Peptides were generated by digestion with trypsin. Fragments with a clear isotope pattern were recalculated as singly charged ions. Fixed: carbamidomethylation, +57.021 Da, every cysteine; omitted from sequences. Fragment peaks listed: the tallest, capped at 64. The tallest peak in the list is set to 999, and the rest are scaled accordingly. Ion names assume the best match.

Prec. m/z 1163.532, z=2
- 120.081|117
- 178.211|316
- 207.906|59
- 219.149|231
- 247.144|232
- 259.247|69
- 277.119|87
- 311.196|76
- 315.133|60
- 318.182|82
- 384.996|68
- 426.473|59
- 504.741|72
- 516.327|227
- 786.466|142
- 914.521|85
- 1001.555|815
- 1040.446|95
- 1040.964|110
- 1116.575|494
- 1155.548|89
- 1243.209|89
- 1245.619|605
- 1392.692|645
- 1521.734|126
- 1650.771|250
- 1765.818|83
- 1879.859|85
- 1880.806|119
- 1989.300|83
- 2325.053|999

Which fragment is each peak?
y4 (516.327) | y7 (786.466) | y8 (914.521) | y9 (1001.555) | y10 (1116.575) | y11 (1245.619) | y12 (1392.692) | y13 (1521.734) | y14 (1650.771) | y15 (1765.818) | y16 (1879.859) | b2 (247.144) | b3 (318.182) | a2 (219.149) | EF internal (277.119) | AEN internal (315.133) | immonium F (120.081)

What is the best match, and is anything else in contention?
1. FVAENDEEFEDSQGNVVNRK (high, 99%)

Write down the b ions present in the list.
b2 and b3.

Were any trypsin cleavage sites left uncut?
No cut occurred after R19, so the count is 1.